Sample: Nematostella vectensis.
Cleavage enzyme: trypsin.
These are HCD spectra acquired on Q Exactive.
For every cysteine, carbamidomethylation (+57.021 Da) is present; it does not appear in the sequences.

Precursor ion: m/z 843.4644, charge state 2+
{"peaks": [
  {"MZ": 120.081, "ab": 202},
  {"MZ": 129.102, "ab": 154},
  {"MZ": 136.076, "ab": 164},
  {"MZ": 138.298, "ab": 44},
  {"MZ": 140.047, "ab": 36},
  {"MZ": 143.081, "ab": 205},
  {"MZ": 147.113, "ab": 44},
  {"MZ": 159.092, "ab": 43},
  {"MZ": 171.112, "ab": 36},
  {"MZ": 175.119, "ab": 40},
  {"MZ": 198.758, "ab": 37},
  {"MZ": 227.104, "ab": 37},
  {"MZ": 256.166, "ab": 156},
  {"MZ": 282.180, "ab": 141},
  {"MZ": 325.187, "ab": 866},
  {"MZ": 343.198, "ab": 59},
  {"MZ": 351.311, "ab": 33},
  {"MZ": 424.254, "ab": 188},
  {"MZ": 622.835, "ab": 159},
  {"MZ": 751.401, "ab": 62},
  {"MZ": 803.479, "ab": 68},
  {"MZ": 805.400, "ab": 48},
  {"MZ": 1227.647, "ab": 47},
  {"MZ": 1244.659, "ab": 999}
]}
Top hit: (carb)-VLSVPENTPFTAVLR (40%)
Fragment matches: 1244.659 = y11+, 325.187 = b3-H2O+, 143.081 = b1+, 120.081 = Imm-F, 424.254 = b4-H2O+, 622.835 = y11++, 256.166 = b2+, 803.479 = y7+, 343.198 = b3+, 1227.647 = y11-NH3+, 175.119 = y1+, 227.104 = internal-PE, 171.112 = internal-AV